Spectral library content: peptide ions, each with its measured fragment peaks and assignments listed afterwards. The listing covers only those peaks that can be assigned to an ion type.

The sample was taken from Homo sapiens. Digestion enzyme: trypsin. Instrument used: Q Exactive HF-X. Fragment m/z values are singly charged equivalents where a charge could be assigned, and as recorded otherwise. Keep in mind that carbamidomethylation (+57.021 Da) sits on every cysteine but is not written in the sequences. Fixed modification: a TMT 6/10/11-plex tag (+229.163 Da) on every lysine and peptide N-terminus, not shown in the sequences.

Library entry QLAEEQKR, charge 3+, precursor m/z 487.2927
1102.640	10 y7
800.433	29 b5
789.478	15 y4
772.440	14 a5
671.392	34 b4
660.434	13 y3
542.352	17 b3
471.313	20 b2
358.229	21 b1
230.170	78 intact tag
175.119	100 y1
158.092	21 y1-NH3
112.087	16 immonium R-NH3
102.055	17 immonium E
Probability correct: 99%

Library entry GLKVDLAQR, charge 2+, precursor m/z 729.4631
1457.923	100 p
1283.809	2 b8
1155.752	5 b7
971.630	25 b5
757.535	3 b3
684.363	6 y6-NH3
487.299	25 y4
230.170	31 intact tag
175.119	13 y1
Probability correct: 95%

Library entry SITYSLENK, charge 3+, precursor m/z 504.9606
894.513	8 b6
781.430	62 b5
763.420	67 b5-H2O
753.435	12 a5
732.444	8 y4
694.398	44 b4
676.387	10 b4-H2O
666.403	13 a4
619.362	68 y3
601.352	15 y3-H2O
531.335	85 b3
513.324	28 b3-H2O
490.319	92 y2
473.293	18 y2-NH3
430.287	43 b2
402.291	10 a2
376.276	100 y1
317.202	20 b1
230.170	98 intact tag
215.139	10 IT internal
201.123	9 SL internal
173.129	24 SL-CO internal
136.076	77 immonium Y
102.055	16 immonium E
Probability correct: 99%

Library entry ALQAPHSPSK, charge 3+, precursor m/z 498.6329
934.529	6 b7
906.535	6 a7
847.497	16 b6
819.502	19 a6
784.451	5 y5
766.440	9 y5-H2O
710.439	4 b5
647.392	37 y4
629.382	6 y4-H2O
613.386	100 b4
585.391	11 a4
560.360	73 y3
542.349	83 b3
514.354	7 a3
463.307	17 y2
414.291	24 b2
386.296	3 a2
376.275	24 y1
301.207	13 b1
235.119	22 PH internal
230.170	29 intact tag
225.098	4 HS internal
207.124	23 PH-CO internal
110.071	34 immonium H
101.071	4 immonium Q
Probability correct: 99%